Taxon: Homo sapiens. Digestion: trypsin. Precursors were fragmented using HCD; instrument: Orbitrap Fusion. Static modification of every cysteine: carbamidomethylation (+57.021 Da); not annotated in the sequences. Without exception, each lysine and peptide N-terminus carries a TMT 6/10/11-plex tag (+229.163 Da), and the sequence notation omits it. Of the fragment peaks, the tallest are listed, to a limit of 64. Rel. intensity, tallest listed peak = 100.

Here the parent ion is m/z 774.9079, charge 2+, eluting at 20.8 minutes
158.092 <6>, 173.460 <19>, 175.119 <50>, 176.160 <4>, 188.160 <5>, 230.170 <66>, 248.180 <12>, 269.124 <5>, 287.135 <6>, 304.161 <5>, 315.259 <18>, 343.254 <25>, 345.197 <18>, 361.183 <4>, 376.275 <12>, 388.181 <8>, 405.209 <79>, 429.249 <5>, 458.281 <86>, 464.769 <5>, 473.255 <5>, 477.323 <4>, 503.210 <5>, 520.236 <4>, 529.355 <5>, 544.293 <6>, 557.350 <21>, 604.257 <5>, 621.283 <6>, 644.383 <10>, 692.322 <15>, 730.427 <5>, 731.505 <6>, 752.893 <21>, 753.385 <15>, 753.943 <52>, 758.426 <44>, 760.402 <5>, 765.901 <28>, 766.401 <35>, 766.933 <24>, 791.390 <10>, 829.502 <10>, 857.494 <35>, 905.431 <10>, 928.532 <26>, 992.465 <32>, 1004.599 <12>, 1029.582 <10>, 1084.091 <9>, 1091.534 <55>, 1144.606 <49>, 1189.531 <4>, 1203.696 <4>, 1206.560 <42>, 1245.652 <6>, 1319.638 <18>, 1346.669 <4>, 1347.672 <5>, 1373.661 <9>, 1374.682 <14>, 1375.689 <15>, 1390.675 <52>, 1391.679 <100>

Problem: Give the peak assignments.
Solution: {"y1-17": 158.092, "y1": 175.119, "cleaved tag": 230.170, "y2-17": 287.135, "y2": 304.161, "a1": 315.259, "b1": 343.254, "y3-17": 388.181, "y3": 405.209, "b2": 458.281, "y4-17": 503.210, "y4": 520.236, "a3": 529.355, "b3": 557.350, "y5-17": 604.257, "y5": 621.283, "b4": 644.383, "y6": 692.322, "a5": 730.427, "b5": 758.426, "parent-18^2": 765.901, "parent-17^2": 766.401, "y7": 791.390, "a6": 829.502, "b6": 857.494, "y8": 905.431, "b7": 928.532, "y9": 992.465, "b8": 1029.582, "y10": 1091.534, "b9": 1144.606, "y11-17": 1189.531, "y11": 1206.560, "b10": 1245.652}

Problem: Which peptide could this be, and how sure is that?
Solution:
* LDVSNVATDTER (99%)

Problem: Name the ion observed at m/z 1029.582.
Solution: m/z 1029.582 is due to b8, that is, the first 8 residues (LDVSNVAT), charge 1+.